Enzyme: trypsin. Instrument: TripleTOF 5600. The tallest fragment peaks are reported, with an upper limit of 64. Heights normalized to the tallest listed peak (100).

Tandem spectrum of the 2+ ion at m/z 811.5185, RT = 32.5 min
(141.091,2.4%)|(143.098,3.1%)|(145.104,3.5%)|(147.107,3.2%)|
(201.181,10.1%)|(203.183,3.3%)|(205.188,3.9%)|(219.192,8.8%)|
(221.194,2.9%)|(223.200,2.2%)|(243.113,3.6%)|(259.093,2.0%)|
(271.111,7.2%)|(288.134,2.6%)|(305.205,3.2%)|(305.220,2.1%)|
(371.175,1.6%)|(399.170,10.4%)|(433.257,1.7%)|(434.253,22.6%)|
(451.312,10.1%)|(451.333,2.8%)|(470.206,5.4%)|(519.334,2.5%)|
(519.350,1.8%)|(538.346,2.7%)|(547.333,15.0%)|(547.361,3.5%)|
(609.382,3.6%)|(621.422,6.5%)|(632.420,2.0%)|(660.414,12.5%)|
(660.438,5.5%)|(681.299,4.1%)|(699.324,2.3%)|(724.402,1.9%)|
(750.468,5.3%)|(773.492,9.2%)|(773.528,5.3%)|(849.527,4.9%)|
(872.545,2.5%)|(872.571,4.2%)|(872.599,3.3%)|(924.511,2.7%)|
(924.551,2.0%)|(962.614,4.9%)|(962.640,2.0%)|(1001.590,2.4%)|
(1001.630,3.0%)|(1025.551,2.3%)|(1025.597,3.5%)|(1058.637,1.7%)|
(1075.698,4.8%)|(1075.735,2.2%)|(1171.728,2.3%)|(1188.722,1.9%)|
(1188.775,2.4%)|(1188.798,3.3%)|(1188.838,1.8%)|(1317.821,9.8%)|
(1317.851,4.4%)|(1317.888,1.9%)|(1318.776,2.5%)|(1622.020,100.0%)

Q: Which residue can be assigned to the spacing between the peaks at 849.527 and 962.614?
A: It works out to 113.087, which fits leucine or isoleucine (L/I) (residue mass 113.084).

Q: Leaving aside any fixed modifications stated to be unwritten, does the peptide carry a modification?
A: Yes, an iTRAQ 8-plex tag on the N-terminus and an iTRAQ 8-plex tag on K9.

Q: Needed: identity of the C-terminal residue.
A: K, that is, lysine.

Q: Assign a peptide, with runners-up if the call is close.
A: (itraq8)-EIILVEGLK(itraq8)
Assignment confidence: high
Other contenders: -

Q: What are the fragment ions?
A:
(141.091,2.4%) ?|(143.098,3.1%) ?|(145.104,3.5%) ?|(147.107,3.2%) ?|
(201.181,10.1%) ?|(203.183,3.3%) ?|(205.188,3.9%) ?|(219.192,8.8%) ?|
(221.194,2.9%) ?|(223.200,2.2%) ?|(243.113,3.6%) ?|(259.093,2.0%) ?|
(271.111,7.2%) ?|(288.134,2.6%) ?|(305.205,3.2%) ?|(305.220,2.1%) ?|
(371.175,1.6%) ?|(399.170,10.4%) ?|(433.257,1.7%) ?|(434.253,22.6%) b1|
(451.312,10.1%) y1|(451.333,2.8%) ?|(470.206,5.4%) ?|(519.334,2.5%) ?|
(519.350,1.8%) a2|(538.346,2.7%) y7++|(547.333,15.0%) b2|(547.361,3.5%) ?|
(609.382,3.6%) ?|(621.422,6.5%) y3|(632.420,2.0%) a3|(660.414,12.5%) b3|
(660.438,5.5%) ?|(681.299,4.1%) ?|(699.324,2.3%) ?|(724.402,1.9%) ?|
(750.468,5.3%) y4|(773.492,9.2%) ?|(773.528,5.3%) ?|(849.527,4.9%) y5|
(872.545,2.5%) ?|(872.571,4.2%) b5|(872.599,3.3%) ?|(924.511,2.7%) ?|
(924.551,2.0%) ?|(962.614,4.9%) y6|(962.640,2.0%) ?|(1001.590,2.4%) ?|
(1001.630,3.0%) b6|(1025.551,2.3%) ?|(1025.597,3.5%) ?|(1058.637,1.7%) b7|
(1075.698,4.8%) y7|(1075.735,2.2%) ?|(1171.728,2.3%) b8|(1188.722,1.9%) ?|
(1188.775,2.4%) ?|(1188.798,3.3%) y8|(1188.838,1.8%) ?|(1317.821,9.8%) ?|
(1317.851,4.4%) ?|(1317.888,1.9%) ?|(1318.776,2.5%) ?|(1622.020,100.0%) p